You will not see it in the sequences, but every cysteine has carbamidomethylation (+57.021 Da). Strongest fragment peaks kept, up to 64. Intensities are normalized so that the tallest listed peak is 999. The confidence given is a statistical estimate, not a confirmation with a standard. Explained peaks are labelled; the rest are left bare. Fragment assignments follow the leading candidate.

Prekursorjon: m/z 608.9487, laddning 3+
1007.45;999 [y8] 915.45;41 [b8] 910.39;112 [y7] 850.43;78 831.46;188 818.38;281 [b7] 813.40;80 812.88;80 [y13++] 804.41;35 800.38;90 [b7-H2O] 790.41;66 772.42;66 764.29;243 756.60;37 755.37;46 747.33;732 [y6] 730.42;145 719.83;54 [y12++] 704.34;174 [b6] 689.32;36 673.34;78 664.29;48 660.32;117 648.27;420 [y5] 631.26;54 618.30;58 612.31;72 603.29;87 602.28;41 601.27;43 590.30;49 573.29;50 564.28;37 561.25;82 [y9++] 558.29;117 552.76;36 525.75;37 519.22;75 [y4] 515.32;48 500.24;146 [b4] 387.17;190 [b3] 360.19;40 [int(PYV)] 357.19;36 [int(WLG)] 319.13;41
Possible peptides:
1. AEWLGFNPYVECDPK [99%]
Molecular formula: C84H117N19O25S; Calculated mass: 1823.8189 Da; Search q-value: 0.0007; Measured neutral mass: 1823.824 Da; Order not shown by the fragments: A1-E2, G5-F6, C12-K15

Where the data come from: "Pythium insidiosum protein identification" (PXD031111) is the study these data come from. This sample is of Pythium sp. PV So7 origin. Experimental condition: strain: Pi-S; material: cell-free culture filtrate; medium: Sabouraud dextrose broth; time: 7 days; treatment: 25 °C (ambient temperature). Proteins were digested with trypsin. Spectra were acquired on Bruker Daltonics micrOTOF series.